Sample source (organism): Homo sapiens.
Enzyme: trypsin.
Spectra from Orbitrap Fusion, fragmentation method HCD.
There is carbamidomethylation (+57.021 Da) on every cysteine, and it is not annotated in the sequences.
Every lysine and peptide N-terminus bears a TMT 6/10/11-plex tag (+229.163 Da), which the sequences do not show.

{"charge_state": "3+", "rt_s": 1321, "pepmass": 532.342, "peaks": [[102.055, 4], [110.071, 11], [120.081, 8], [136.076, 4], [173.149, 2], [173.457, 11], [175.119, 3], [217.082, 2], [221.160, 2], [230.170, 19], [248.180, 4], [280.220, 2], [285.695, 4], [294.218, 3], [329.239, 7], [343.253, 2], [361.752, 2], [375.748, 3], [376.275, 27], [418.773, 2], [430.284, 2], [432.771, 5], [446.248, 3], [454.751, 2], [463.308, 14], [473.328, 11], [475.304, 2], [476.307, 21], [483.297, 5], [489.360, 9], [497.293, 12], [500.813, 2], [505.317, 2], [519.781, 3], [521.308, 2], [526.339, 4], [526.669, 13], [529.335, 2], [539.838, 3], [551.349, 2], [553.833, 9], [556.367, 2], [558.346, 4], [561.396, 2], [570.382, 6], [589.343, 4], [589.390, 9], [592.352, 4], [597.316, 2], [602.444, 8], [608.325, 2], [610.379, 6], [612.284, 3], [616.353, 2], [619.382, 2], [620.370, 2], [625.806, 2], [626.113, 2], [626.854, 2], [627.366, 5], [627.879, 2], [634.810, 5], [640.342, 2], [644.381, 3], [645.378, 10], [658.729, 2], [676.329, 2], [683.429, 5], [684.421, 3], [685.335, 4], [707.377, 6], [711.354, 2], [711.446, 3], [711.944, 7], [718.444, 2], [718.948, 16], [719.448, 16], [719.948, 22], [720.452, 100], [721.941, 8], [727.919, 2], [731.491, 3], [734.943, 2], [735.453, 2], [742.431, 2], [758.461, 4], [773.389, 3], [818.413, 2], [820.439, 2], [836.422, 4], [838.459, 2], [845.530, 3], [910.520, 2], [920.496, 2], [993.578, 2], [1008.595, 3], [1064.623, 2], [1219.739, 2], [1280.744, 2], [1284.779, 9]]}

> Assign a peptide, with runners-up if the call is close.
- KYNELLK - 99%

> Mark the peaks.
mz,ion
376.275,y1
230.170,tag ion
526.669,precursor-NH3+++
497.293,b4++
489.360,y2
553.833,b5++
602.444,y3
610.379,b6++
432.771,b3++
526.339,precursor-H2O+++
136.076,imm Y
102.055,imm E
294.218,b1++
1008.595,y6
845.530,y5
375.748,b2++
731.491,y4
993.578,b4
1219.739,b6

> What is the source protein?
Clusterin (CLU, P10909), residues 340 to 346.